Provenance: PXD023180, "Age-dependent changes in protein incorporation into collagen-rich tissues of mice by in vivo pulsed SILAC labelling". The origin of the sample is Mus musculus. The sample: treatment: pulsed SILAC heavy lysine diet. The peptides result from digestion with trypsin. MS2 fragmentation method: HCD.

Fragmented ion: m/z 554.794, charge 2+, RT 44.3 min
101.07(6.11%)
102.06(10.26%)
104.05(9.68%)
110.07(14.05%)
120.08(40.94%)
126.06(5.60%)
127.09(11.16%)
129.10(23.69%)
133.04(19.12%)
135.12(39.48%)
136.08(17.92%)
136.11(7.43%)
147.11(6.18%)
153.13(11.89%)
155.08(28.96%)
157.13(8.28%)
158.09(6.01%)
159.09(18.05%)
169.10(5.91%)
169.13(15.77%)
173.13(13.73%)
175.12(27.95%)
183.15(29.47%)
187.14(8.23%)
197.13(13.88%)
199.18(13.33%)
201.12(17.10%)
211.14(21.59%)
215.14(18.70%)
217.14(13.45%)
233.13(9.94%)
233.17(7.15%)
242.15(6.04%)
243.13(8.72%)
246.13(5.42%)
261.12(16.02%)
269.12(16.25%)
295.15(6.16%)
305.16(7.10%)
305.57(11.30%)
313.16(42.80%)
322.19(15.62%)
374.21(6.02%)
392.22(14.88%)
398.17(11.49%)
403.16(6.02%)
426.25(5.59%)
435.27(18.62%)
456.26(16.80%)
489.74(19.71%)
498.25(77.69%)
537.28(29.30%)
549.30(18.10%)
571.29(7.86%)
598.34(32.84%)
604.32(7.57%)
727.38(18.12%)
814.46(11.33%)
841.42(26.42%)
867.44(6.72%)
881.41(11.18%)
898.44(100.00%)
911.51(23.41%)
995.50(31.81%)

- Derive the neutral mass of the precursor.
  1107.573 Da, where the mass equals 2 times (m/z − 1.00728).

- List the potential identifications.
  LPGNEYIFR - high, 99%

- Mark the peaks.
  102.06 = immonium E | 120.08 = immonium F | 127.09 = PG-CO internal | 136.08 = immonium Y | 155.08 = PG internal | 158.09 = y1-NH3 | 175.12 = y1 | 183.15 = a2 | 211.14 = b2 | 269.12 = PGN internal | 305.16 = y2-NH3 | 322.19 = y2 | 398.17 = PGNE internal | 435.27 = y3 | 489.74 = y8-NH3 2+ | 498.25 = y8 2+ | 598.34 = y4 | 727.38 = y5 | 841.42 = y6 | 881.41 = y7-NH3 | 898.44 = y7 | 995.50 = y8

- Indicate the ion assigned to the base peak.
  Peak m/z 898.44 -> y7: the last 7 residues (GNEYIFR), charge 1+.

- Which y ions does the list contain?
  y1, y2, y3, y4, y5, y6, y7 and y8.

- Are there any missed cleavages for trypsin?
  None present.

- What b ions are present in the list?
  b2.